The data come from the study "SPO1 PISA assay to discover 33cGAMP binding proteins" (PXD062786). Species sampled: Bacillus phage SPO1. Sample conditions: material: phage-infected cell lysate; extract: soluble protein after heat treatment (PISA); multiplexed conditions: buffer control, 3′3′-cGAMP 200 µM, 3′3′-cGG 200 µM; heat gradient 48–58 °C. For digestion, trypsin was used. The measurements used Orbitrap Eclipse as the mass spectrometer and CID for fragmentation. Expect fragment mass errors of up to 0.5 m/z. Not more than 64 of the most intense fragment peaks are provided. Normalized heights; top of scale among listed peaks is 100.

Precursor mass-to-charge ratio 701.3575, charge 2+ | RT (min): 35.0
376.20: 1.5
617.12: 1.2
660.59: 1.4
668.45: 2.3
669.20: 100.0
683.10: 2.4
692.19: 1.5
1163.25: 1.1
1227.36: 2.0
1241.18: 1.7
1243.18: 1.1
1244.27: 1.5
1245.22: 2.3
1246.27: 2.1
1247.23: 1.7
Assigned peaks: 1227.36 = b8
First choice: (+304.21)-ALQYQGM(+15.99)DR (0.50) or something else (0.50)
Precursor neutral mass: 1400.700 Da